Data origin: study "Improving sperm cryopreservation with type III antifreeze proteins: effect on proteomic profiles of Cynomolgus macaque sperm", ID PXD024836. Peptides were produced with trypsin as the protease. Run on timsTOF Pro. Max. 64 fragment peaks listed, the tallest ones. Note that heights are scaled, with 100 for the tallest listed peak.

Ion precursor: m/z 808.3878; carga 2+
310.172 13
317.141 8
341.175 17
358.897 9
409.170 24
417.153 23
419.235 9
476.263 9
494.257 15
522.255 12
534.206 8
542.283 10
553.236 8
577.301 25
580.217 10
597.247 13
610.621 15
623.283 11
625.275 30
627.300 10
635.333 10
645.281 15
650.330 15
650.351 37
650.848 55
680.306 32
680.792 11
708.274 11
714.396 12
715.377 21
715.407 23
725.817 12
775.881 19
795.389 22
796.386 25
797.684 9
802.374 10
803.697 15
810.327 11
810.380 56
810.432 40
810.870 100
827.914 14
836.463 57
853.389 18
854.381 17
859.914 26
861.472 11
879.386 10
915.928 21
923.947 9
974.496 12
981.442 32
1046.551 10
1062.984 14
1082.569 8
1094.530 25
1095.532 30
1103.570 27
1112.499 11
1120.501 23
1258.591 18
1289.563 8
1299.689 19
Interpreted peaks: y2 +YK = 310.172, y5 +EN[+0.9840]A = 625.275, y7 +DI = 853.389, y8 +Q = 981.442, y9 +L = 1094.530, b5 = 522.255, b6 +L = 635.333, b4-H2O = 341.175, b9-NH3 = 974.496, b12-NH3 = 1289.563, a5 = 494.257, y9+i = 1095.532
Best hit: ISSAYLQDIEN[+0.9840]AYK, leaning, 70%
Neutral mass: 1614.761 Da